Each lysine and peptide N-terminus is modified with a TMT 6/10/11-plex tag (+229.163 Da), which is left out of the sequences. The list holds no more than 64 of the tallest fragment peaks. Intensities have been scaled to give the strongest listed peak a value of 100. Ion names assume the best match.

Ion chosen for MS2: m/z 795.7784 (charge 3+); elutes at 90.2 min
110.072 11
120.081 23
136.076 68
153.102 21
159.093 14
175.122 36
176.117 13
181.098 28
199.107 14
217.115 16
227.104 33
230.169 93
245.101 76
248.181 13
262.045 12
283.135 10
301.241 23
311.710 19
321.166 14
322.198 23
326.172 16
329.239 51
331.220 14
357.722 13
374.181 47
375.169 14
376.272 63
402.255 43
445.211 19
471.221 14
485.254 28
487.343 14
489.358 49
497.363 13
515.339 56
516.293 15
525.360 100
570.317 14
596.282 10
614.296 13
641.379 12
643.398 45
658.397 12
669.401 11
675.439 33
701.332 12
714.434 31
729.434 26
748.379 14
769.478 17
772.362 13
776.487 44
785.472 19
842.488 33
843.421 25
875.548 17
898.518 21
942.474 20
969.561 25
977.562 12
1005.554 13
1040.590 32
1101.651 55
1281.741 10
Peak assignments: 376.27 [y1]; 489.36 [y2]; 675.44 [y3]; 776.49 [y4]; 875.55 [y5]; 1101.65 [y7]; 329.24 [b1]; 525.36 [b3]; 769.48 [b5]; 898.52 [b6]; 969.56 [b7]; 1040.59 [b8]; 1281.74 [y9-CH4SO]; 301.24 [a1]; 497.36 [a3]; 326.17 [PEV internal]; 445.21 [PFEA internal]; 120.08 [imm F]; 159.09 [imm W]; 230.17 [cleaved tag]
First choice: VPVPFEAAPM[Oxidation]PEVTWLK
Probability: 0.99
Modified residues: oxidation on M10
Elemental formula: C108[13C]8H179N21[15N]2O28S
Share of listed intensity explained: 42%
Backbone bonds with an ion: 12 of 16
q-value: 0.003
Neutral mass: 2384.313 Da

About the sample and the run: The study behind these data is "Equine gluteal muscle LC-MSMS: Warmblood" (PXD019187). Source species: Equus caballus. The digestion used trypsin. Mass spectrometer: Q Exactive HF.